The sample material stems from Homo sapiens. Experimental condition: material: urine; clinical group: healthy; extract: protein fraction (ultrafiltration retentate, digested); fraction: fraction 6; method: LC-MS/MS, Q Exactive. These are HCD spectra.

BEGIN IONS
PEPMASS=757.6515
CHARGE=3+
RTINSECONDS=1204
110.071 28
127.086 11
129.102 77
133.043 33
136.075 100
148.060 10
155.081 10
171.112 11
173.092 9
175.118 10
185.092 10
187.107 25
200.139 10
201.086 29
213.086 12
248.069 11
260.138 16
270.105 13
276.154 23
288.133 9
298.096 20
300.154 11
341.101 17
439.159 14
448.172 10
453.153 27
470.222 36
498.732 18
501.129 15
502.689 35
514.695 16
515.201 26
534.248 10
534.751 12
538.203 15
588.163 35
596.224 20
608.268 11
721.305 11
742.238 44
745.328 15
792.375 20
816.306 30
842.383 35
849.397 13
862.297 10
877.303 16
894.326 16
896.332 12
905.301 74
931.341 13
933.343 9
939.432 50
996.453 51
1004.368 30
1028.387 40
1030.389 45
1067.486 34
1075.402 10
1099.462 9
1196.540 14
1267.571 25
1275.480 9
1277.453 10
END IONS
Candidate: (carb)-C(cam)HC(cam)SPGYVAEAGPPHC(cam)TAKE (99%)
Intensity explained: 66%
Cleavages seen: 15 of 19
Order not fixed by the main ion series: C1-H2, P5-G6, C16-A18
Annotation: 110.071 imm H; 127.086 int PG-CO; 133.043 imm C(cam); 136.075 imm Y; 148.060 y1; 155.081 int PG; 171.112 int VA; 173.092 int TA; 185.092 int SP; 200.139 int AK; 201.086 int AE; 248.069 int C(cam)S; 276.154 y2; 298.096 int HC(cam); 300.154 int VAE; 341.101 b2; 453.153 b7++; 470.222 y8++; 498.732 y9++; 501.129 b3; 502.689 b8++; 534.248 y10++; 534.751 y10++ 13C; 538.203 b9++; 588.163 b4; 608.268 y5; 742.238 b6; 745.328 y6; 842.383 y7; 877.303 a7; 905.301 b7; 939.432 y8; 996.453 y9; 1004.368 b8; 1067.486 y10; 1075.402 b9; 1196.540 y11; 1267.571 y12; 1275.480 b11